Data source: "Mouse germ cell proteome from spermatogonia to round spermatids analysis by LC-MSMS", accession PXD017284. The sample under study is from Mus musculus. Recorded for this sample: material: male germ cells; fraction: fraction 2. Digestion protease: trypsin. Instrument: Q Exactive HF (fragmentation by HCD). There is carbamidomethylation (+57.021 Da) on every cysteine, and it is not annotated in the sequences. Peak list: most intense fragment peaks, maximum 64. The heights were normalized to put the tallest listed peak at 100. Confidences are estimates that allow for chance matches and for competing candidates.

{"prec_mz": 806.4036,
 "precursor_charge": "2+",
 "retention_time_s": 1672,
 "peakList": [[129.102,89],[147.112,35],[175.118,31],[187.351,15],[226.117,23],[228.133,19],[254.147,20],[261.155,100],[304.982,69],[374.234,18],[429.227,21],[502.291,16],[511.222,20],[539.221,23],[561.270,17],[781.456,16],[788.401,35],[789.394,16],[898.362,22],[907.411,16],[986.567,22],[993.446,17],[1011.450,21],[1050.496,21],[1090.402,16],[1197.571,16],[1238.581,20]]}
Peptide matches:
1. EASNHSSGAGLVQINK | firm
Modified residues: none; Theoretical neutral mass: 1610.8012 Da; Matched intensity: 53%; Bonds covered: 8 of 15; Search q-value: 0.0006; Protein: Cation-dependent mannose-6-phosphate receptor (M6pr, P24668); Position in protein: 81-96; Observed mass: 1610.793 Da
Fragment annotation: 147.11 (y1) | 261.16 (y2) | 374.23 (y3) | 502.29 (y4) | 986.57 (y10) | 539.22 (b5) | 898.36 (b10) | 1011.45 (b11) | 1238.58 (b13) | 129.10 (y1-18) | 993.45 (b11-18) | 511.22 (a5)